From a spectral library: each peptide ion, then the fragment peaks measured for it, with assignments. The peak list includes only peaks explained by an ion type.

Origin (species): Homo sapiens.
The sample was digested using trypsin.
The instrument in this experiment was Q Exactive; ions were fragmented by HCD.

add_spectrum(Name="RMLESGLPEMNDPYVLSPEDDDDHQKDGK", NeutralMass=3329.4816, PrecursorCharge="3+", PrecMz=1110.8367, mzs=[110.072, 129.102, 130.086, 136.075, 147.113, 204.133, 213.160, 227.103, 233.128, 261.123, 319.160, 360.190, 376.149, 434.224, 472.184, 529.238, 530.273, 560.307, 575.308, 587.213, 674.329, 678.305, 687.207, 687.312, 691.284, 699.794, 712.364, 735.836, 743.308, 759.416, 787.412, 799.846, 808.863, 817.371, 827.406, 849.375, 942.418, 970.429, 979.440, 1013.509, 1057.445, 1144.540, 1172.474, 1258.583, 1301.534, 1355.603, 1356.566, 1373.618, 1380.556, 1398.578, 1485.615, 1580.652, 1598.700, 1633.722, 1634.721], intensities=[6, 13, 6, 15, 13, 15, 5, 16, 25, 30, 14, 22, 8, 15, 5, 9, 8, 6, 6, 38, 7, 7, 6, 9, 7, 27, 17, 17, 19, 20, 100, 8, 5, 9, 7, 6, 7, 7, 13, 24, 9, 10, 9, 15, 11, 6, 8, 81, 8, 55, 32, 5, 23, 6, 10], assignment=["Imm-H", "y1-H2O", "y1-NH3", "Imm-Y", "y1", "y2", "internal-VL", "internal-PE", "internal-PY-CO", "internal-PY", "y3", "internal-PYV", "internal-DPY", "b8-NH3 2+", "internal-PEMN", "y9 2+", "b4", "internal-PYVLS", "y5", "internal-PEMND", "b6", "b12-H2O 2+", "internal-PEDDDD", "b12 2+", "y12-NH3 2+", "y12 2+", "y6", "b13 2+", "y13 2+", "a7", "b7", "y14 2+", "b14-NH3 2+", "b14 2+", "y7", "y15 2+", "y8", "y17-H2O 2+", "y17 2+", "b9", "y9", "b10", "y10", "b11", "y11", "b12-H2O", "b12-NH3", "b12", "y12-H2O", "y12", "y13", "y14-H2O", "y14", "b14", "b14 13C"])
Estimated confidence: 99%

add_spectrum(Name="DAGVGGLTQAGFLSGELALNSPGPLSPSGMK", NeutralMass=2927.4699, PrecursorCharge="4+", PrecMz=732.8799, mzs=[101.071, 102.055, 120.081, 129.102, 143.117, 147.112, 155.081, 157.097, 157.133, 159.077, 171.113, 173.128, 183.149, 185.128, 187.071, 201.123, 202.082, 211.144, 215.139, 228.134, 230.113, 242.113, 244.093, 258.145, 261.158, 274.103, 300.155, 315.165, 343.161, 408.717, 452.252, 485.753, 519.258, 570.283, 606.290, 719.371, 816.430, 862.429, 873.448, 909.440, 927.448, 970.502, 1056.512, 1057.543, 1074.516, 1171.577, 1284.670], intensities=[14, 15, 100, 28, 12, 12, 16, 9, 8, 36, 13, 15, 15, 12, 40, 19, 8, 15, 12, 12, 14, 11, 52, 9, 8, 15, 11, 23, 21, 25, 9, 31, 54, 15, 45, 12, 35, 26, 37, 12, 11, 90, 8, 25, 15, 23, 8], assignment=["Imm-Q", "Imm-E", "Imm-F", "y1-H2O", "internal-GL-CO", "y1", "internal-PG", "internal-GV", "internal-LA-CO", "a2", "internal-GL", "internal-LS-CO", "internal-PL-CO", "internal-LA", "b2", "internal-LS", "internal-NS", "internal-PL", "internal-LT", "internal-LN", "internal-TQ", "internal-SPG", "b3", "internal-LSG", "internal-FL", "internal-SGE", "internal-GEL", "a4", "b4", "y8 2+", "internal-PGPLS", "y10 2+", "y5", "b7", "y6", "y7", "y8", "y18-H2O 2+", "y9", "b11-H2O", "b11", "y10", "b12-H2O", "y11", "b12", "y12", "y13"])
Estimated confidence: 99%

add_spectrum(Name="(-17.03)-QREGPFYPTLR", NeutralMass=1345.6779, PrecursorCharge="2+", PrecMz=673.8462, mzs=[101.071, 102.055, 112.087, 120.081, 136.076, 158.092, 175.119, 268.139, 486.304, 534.230, 649.363, 698.327, 833.396, 861.385, 893.486, 950.506, 1059.482, 1079.542], intensities=[51, 29, 12, 100, 93, 18, 65, 16, 24, 12, 12, 10, 13, 24, 11, 11, 10, 12], assignment=["Imm-Q", "Imm-E", "Imm-R-NH3", "Imm-F", "Imm-Y", "y1-NH3", "y1", "b2", "y4", "b5-NH3", "y5", "b6", "a7", "b7", "y7", "y8", "b9", "y9"])
Estimated confidence: 99%

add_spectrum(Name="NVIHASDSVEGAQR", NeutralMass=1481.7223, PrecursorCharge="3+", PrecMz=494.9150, mzs=[101.071, 102.055, 110.072, 112.087, 158.092, 175.119, 186.124, 214.119, 257.124, 286.150, 303.177, 411.163, 414.206, 431.235, 464.261, 535.299, 542.265, 560.278, 737.357, 806.376, 824.388, 905.446, 1019.468], intensities=[20, 54, 59, 9, 13, 52, 29, 11, 6, 10, 13, 8, 7, 100, 15, 15, 19, 100, 13, 26, 34, 7, 9], assignment=["Imm-Q", "Imm-E", "Imm-H", "Imm-R-NH3", "y1-NH3", "y1", "a2", "b2", "internal-GAQ", "y2-NH3", "y2", "internal-HASD", "y4-NH3", "y4", "b4", "b5", "y5-H2O", "y5", "b7", "b8-H2O", "b8", "b9-H2O", "y10"])
Estimated confidence: 99%